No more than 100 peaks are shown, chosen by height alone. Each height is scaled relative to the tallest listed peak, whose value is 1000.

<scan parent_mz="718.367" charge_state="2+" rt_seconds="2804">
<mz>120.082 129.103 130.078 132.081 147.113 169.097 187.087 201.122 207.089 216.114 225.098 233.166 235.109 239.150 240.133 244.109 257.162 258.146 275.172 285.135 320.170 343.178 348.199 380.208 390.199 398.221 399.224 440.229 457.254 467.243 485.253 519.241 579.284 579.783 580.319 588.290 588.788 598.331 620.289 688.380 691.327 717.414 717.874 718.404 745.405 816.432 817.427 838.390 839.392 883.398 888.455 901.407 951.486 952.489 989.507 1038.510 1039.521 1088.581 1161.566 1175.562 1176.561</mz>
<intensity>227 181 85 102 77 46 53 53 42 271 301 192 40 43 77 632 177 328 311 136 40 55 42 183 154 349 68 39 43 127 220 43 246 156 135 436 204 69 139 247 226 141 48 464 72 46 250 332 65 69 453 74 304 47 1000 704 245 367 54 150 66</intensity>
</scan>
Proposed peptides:
1. LFHSLFATEDQK, probability 99%
Formula: C66H98N16O20; Calculated mass: 1434.7143 Da; Matched intensity: 61%; Cleavages seen: 10 of 11; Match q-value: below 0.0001; Neutral mass: 1434.719 Da
Ions assigned: Imm-F 120.082 | y_1-H2O+ 129.103 | y_1+ 147.113 | internal SL 201.122 | internal HS-H2O 207.089 | internal HS 225.098 | a_2+ 233.166 | y_2-H2O+ 257.162 | y_2-NH3+ 258.146 | y_2+ 275.172 | internal FH 285.135 | b_3-H2O+ 380.208 | y_3+ 390.199 | b_3+ 398.221 | b_3+ isotope 399.224 | a_4+ 457.254 | b_4-H2O+ 467.243 | b_4+ 485.253 | y_4+ 519.241 | y_10-H2O++ 579.284 | y_10-H2O++ isotope 579.783 | b_5-H2O+ 580.319 | y_10++ 588.290 | y_10++ isotope 588.788 | b_5+ 598.331 | y_5+ 620.289 | y_6+ 691.327 | a_6+ 717.414 | b_6+ 745.405 | b_7+ 816.432 | y_7+ 838.390 | y_7+ isotope 839.392 | y_8+ 951.486 | y_8+ isotope 952.489 | y_9+ 1038.510 | y_9+ isotope 1039.521 | b_10+ 1161.566 | y_10+ 1175.562 | y_10+ isotope 1176.561

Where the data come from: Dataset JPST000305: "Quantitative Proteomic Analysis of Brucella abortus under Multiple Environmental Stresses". The sample under study is from Brucella abortus. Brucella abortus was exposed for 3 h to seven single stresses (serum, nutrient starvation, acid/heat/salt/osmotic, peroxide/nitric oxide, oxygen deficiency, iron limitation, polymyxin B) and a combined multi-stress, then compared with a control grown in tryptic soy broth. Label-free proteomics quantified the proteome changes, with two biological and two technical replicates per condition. Sample conditions: strain: 104-M; material: cells. The protease here was trypsin. The instrument used was Q Exactive.